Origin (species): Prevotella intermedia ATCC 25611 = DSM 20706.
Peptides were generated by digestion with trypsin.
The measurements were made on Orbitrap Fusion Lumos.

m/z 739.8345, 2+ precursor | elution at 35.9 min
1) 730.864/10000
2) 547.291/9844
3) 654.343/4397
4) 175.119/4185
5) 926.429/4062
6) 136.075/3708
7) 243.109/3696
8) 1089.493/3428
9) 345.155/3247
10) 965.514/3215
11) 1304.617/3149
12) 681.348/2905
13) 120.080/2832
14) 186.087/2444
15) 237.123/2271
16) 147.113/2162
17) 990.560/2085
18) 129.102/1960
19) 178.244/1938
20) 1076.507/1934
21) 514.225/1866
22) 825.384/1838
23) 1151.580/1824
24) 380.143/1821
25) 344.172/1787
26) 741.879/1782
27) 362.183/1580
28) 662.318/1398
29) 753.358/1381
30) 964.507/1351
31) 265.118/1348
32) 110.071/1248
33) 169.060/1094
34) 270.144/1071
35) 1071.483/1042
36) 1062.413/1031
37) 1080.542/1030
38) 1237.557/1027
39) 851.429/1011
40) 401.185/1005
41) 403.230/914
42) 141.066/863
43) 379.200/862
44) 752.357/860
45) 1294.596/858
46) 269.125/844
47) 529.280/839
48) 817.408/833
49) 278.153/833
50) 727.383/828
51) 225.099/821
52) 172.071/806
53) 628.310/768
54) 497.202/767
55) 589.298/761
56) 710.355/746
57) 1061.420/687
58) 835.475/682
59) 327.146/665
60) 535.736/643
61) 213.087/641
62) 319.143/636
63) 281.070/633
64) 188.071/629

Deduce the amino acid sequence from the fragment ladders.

Precursor m/z 739.8345, charge 2+, neutral mass 1477.654 Da.

From a start of water plus a proton (19.018), the y ions read from the C-terminal end:
y1 147.113: +128.095 = K
y2 278.153: +131.040 = M
y3 379.200: +101.047 = T
y5 547.291: +168.091 = possibly A + P (order not shown)
y6 662.318: +115.027 = D
y7 825.384: +163.066 = Y
y8 926.429: +101.045 = T
y9 1089.493: +163.064 = Y
Mass difference, last y ion to MH+: 389.17 = an unread stretch

In the b series, reading runs from the N-terminus and begins at a proton (1.007):
b2 186.087: +185.080 = possibly A + N, or G + Q (order not shown)
b3 243.109: +57.022 = G

Across the two ladders, b 243.109 to the complement of y 1089.493: 147.07 = F

That gives [185.080]GFYTYD[168.091]TMK; these steps do not settle the rest.

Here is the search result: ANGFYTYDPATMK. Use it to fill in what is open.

185.080: AN, 185.080 by calculation
168.091: PA, 168.090 by calculation
Whole peptide: calculated 1477.655 Da, measured 1477.654.

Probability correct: 0.99
Fragment assignments: y1 at 147.113, y2 at 278.153, y3 at 379.200, y5 at 547.291, y6 at 662.318, y7 at 825.384, y8 at 926.429, y9 at 1089.493, b2 at 186.087, b3 at 243.109, y1-H2O at 129.102, y5-H2O at 529.280, y9-H2O at 1071.483, b2-NH3 at 169.060, b3-H2O at 225.099, internal PAT at 270.144, internal NGF at 319.143, internal TYD at 380.143, internal PATM at 401.185, immonium F at 120.080, immonium Y at 136.075